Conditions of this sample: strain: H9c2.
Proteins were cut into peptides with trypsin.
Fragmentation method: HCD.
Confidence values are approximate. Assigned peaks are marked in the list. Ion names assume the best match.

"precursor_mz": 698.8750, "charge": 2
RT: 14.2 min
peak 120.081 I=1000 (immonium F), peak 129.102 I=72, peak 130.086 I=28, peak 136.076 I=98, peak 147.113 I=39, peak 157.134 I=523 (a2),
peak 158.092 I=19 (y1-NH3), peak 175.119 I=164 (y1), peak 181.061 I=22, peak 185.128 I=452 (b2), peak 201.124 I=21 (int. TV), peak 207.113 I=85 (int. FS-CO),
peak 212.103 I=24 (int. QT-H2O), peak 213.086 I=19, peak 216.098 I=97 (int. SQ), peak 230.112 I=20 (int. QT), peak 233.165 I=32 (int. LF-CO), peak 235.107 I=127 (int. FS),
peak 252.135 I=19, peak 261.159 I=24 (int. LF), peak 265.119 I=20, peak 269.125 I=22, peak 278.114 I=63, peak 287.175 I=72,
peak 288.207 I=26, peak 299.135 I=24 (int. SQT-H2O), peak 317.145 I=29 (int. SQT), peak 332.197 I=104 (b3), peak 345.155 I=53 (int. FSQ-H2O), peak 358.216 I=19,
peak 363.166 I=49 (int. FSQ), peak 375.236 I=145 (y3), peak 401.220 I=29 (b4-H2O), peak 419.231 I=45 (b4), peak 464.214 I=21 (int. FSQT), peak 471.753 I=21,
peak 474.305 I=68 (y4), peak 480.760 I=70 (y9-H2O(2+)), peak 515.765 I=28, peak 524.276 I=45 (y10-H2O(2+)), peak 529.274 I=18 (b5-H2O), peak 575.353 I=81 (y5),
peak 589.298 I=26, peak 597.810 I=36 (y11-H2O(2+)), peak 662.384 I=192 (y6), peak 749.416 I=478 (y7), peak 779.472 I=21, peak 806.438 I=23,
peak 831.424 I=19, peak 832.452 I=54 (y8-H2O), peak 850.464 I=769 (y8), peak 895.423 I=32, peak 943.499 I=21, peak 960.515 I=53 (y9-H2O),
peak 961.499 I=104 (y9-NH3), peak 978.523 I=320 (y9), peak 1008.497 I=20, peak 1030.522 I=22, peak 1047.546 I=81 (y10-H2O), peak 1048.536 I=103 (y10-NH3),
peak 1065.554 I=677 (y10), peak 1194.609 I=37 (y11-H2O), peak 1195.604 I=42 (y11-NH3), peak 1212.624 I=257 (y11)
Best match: ALFSQTSSTVSLR, probability 99%
Elemental formula: C60H101N17O21; Calculated monoisotopic mass: 1395.7358 Da; Intensity explained: 90%; Bond coverage: 10 of 12; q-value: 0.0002; Measured neutral mass: 1395.735 Da; Order taken from the database: A1-L2, S11-L12